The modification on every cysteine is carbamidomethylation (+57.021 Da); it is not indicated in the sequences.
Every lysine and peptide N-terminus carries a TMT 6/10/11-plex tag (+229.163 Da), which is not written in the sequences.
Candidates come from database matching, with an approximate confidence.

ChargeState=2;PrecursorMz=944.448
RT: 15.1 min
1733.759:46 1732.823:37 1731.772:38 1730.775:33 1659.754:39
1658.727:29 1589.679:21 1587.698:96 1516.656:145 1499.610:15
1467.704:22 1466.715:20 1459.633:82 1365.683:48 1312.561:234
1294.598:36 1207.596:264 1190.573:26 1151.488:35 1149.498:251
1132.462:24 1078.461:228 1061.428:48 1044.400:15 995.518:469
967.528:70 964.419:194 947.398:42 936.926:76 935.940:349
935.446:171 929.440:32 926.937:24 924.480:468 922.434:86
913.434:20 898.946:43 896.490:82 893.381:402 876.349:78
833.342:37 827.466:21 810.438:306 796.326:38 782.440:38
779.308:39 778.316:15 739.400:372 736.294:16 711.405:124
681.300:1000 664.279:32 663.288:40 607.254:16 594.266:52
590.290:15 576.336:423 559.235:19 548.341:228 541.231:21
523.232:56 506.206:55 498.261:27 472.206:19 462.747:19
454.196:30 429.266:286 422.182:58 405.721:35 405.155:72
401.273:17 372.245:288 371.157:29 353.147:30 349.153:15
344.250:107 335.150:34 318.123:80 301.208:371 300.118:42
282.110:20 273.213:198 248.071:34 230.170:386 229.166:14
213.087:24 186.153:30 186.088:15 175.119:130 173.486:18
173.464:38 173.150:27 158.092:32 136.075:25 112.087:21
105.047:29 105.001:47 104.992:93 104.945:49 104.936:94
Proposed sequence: AAGFYANAPDSATSCR
Estimated confidence: confident, 99%
Modifications: only the fixed ones | Intensity explained: 86% | Specificity: one end was not made by the enzyme
Ions assigned: 112.09 is R-NH3 immonium; 136.08 is Y immonium; 158.09 is y1-NH3; 175.12 is y1; 186.09 is int AN; 213.09 is int PD; 230.17 is whole tag; 248.07 is int SC; 273.21 is a1; 282.11 is int PDS-H2O; 300.12 is int PDS; 301.21 is b1; 318.12 is y2-NH3; 335.15 is y2; 344.25 is a2; 349.15 is int YAN; 371.16 is int APDS; 372.25 is b2; 401.27 is a3; 405.16 is y3-NH3; 422.18 is y3; 429.27 is b3; 472.21 is int PDSAT; 506.21 is y4-NH3; 523.23 is y4; 548.34 is a4; 559.24 is int PDSATS; 576.34 is b4; 594.27 is y5; 663.29 is y6-H2O; 664.28 is y6-NH3; 681.30 is y6; 711.41 is a5; 739.40 is b5; 778.32 is y7-H2O; 779.31 is y7-NH3; 782.44 is a6; 796.33 is y7; 810.44 is b6; 876.35 is y8-NH3; 893.38 is y8; 896.49 is a7; 924.48 is b7; 935.45 is p-H2O++; 935.94 is p-NH3++; 947.40 is y9-NH3; 964.42 is y9; 967.53 is a8; 995.52 is b8; 1061.43 is y10-NH3; 1078.46 is y10; 1132.46 is y11-NH3; 1149.50 is y11; 1190.57 is b10-NH3; 1207.60 is b10; 1312.56 is y12; 1459.63 is y13; 1466.72 is b13; 1516.66 is y14; 1587.70 is y15

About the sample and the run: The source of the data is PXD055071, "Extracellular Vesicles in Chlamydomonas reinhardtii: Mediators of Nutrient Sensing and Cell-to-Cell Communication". Source species: Chlamydomonas reinhardtii. Recorded for this sample: material: extracellular vesicles from culture medium. Digest: trypsin. Fragmentation by HCD; spectra measured on Orbitrap Fusion.